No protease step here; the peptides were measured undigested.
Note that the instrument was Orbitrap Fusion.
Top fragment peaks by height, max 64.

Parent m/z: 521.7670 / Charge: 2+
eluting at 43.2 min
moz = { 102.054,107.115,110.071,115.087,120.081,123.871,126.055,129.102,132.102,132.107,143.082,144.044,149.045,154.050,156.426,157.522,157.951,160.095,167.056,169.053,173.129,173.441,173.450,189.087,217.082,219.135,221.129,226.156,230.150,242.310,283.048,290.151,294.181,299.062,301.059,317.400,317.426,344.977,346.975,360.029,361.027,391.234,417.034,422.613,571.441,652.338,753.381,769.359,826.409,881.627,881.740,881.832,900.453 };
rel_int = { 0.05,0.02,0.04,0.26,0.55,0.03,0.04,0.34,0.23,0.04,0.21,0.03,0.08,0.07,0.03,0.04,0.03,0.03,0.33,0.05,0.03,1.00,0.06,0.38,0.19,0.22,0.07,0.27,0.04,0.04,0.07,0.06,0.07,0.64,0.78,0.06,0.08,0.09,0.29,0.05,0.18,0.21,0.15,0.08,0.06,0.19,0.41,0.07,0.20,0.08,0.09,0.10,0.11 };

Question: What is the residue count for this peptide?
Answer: The peptide has 10 residues.

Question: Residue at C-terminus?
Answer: That is leucine or isoleucine (L/I).

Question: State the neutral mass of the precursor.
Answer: 1041.519 Da, obtained as 2 × (m/z − 1.00728).

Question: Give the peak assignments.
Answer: y1 +L (132.10); y2 +S (219.14); y6 (652.34); y7 +T (753.38); y8 +F (900.45); b2 +AA (143.08); b3 +F (290.15); a2 (115.09); imm. F (120.08)

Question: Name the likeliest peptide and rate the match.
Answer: {"AAFTKSMSSL": 0.99}

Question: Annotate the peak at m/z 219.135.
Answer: The signal at m/z 219.135 corresponds to y2, namely the last 2 residues (SL), charge 1+.

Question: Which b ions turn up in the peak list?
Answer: b2 and b3.

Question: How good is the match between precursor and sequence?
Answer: m/z calculated: 521.7655. Resulting error: +2.8 ppm.